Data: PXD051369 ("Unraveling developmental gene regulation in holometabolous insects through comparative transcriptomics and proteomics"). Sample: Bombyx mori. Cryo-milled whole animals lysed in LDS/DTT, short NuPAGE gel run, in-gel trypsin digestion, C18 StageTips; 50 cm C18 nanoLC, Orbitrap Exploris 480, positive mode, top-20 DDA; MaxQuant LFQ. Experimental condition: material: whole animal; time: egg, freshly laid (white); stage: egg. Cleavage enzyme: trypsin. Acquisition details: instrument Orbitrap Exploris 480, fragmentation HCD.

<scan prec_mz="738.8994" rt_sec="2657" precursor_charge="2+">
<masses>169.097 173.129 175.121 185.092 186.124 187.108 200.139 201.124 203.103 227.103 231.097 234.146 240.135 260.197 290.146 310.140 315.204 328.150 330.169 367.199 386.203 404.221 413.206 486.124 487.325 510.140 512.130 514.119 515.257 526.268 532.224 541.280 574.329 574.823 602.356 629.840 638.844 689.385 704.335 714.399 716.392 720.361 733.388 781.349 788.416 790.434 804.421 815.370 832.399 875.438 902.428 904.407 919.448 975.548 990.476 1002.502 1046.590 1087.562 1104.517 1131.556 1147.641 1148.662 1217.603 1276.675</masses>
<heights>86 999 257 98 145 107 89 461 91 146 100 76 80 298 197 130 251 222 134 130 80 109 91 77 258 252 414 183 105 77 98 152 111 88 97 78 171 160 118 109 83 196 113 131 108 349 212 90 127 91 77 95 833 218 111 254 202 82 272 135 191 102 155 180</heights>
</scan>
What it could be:
- SIETAK[Carboxymethyl]TSNNIIK (confidence 70%)
- none of these (confidence 30%)
Observed mass: 1475.784 Da
Annotated peaks: 173.129 [a2], 201.124 [b2], 260.197 [y2], 330.169 [b3], 386.203 [b7-H2O 2+], 413.206 [b4-H2O], 487.325 [y4], 629.840 [y11-H2O 2+], 638.844 [y11 2+], 975.548 [y8], 990.476 [b9], 1046.590 [y9], 1104.517 [b10], 1147.641 [y10], 1217.603 [b11], 1276.675 [y11]